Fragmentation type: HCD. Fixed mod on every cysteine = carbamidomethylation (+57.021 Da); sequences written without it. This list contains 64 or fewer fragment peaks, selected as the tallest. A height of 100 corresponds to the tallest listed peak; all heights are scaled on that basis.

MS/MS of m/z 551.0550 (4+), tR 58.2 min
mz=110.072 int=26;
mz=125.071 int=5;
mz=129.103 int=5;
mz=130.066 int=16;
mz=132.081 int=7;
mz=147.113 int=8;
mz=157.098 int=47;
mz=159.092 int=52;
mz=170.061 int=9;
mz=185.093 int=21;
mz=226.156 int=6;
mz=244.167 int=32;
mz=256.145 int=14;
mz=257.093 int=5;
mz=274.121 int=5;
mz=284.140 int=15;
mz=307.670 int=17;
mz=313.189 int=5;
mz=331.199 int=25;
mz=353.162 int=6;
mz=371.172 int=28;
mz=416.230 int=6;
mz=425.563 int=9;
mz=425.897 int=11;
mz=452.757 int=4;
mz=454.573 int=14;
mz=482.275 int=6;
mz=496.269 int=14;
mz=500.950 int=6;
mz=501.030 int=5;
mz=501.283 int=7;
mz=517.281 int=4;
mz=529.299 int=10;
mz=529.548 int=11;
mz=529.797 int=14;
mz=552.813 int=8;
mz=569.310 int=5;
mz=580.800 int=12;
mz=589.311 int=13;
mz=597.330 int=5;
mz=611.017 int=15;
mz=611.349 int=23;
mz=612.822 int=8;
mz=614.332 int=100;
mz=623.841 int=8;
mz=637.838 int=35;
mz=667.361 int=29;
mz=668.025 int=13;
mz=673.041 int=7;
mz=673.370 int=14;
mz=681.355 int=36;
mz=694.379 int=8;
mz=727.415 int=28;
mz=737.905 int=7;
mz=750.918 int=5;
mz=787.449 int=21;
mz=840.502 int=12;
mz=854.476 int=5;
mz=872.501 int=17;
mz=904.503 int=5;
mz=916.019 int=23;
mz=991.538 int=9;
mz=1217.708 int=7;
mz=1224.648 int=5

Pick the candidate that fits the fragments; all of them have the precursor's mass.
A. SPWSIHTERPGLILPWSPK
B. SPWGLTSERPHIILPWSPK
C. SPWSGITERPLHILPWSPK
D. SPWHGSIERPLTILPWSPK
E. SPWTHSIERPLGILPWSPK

The answer is C.

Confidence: high
Annotated peaks:
* 110.072 = imm H
* 129.103 = y1-H2O
* 147.113 = y1
* 157.098 = a2
* 159.092 = imm W
* 185.093 = b2
* 226.156 = y2-H2O
* 244.167 = y2
* 256.145 = internal PW-CO
* 274.121 = internal WS
* 284.140 = internal PW
* 307.670 = y5(2+)
* 313.189 = y3-H2O
* 331.199 = y3
* 353.162 = b3-H2O
* 371.172 = b3
* 454.573 = b12(3+)
* 517.281 = y4
* 529.299 = y18(4+)
* 529.548 = y18(4+) 13C
* 529.797 = y18(4+) 13C2
* 611.017 = y16(3+)
* 611.349 = y16(3+) 13C
* 612.822 = b11(2+)
* 614.332 = y5
* 673.041 = y17(3+)
* 673.370 = y17(3+) 13C
* 681.355 = b12(2+)
* 727.415 = y6
* 787.449 = y13(2+)
* 840.502 = y7
* 872.501 = y15(2+)
* 916.019 = y16(2+)
* 1224.648 = b11